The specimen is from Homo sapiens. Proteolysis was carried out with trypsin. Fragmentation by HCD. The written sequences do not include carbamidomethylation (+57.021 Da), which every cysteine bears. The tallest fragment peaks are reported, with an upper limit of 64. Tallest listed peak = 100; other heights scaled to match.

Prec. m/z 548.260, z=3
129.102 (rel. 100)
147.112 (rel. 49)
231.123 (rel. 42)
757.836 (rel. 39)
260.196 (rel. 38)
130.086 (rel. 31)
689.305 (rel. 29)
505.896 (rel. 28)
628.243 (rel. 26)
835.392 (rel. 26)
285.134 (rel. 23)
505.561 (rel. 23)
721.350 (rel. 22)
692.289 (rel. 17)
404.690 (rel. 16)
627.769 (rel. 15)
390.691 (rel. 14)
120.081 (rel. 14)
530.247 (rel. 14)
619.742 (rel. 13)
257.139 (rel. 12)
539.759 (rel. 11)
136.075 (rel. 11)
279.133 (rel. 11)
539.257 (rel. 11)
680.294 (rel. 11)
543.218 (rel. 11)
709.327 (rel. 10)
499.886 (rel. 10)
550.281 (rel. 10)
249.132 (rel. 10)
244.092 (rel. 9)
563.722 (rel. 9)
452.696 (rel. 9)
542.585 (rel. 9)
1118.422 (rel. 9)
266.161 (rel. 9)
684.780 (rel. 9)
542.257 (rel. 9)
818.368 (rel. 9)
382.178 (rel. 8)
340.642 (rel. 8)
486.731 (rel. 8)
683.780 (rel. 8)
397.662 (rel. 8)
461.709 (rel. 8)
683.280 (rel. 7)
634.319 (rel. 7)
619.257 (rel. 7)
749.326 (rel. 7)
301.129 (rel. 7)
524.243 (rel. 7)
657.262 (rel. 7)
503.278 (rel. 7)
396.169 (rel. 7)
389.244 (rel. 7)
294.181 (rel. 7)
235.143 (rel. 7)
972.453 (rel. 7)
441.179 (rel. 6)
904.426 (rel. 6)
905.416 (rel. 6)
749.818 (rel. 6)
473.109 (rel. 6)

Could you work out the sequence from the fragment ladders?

The neutral mass of the precursor (m/z 548.260, 3+) is 1641.758 Da.

y series (read from the C-terminus; start 19.018, water plus a proton):
y1 147.112: +128.094 = K
y2 260.196: +113.084 = L/I
y3 389.244: +129.048 = E
y4 503.278: +114.034 = N
y5 634.319: +131.041 = M
y6 721.350: +87.031 = S
y7 835.392: +114.042 = N
y8 972.453: +137.061 = H
MH+ minus the last y ion: 670.31 = a gap that this step does not resolve

Reading, N- to C-terminus: <gap 670.31>HNSMNELK (unresolved stretches are given as masses). Leu and Ile weigh the same, so both are written L.

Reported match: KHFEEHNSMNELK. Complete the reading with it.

Gap 670.31 -> KHFEE (670.307)
Calculated mass 1641.757 Da; observed 1641.758 Da.

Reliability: 0.99
Fragment matches:
immonium F 120.081
y1-H2O 129.102
y1-NH3 130.086
y1 147.112
int. NE 244.092
b2-NH3 249.132
int. HF-CO 257.139
y2 260.196
b2 266.161
int. HF 285.134
y3 389.244
b6++ 404.690
b7++ 461.709
y8++ 486.731
y4 503.278
y12+++ 505.561
y12+++ isotope 505.896
precursor-H2O+++ 542.257
precursor-NH3+++ 542.585
int. HFEE 543.218
b10-NH3++ 619.257
b10++ 627.769
y5 634.319
y11-H2O++ 680.294
b11-H2O++ 683.280
b11-NH3++ 683.780
y11++ 689.305
b11++ 692.289
y6 721.350
y12-NH3++ 749.326
y12++ 757.836
y7-NH3 818.368
y7 835.392
y8 972.453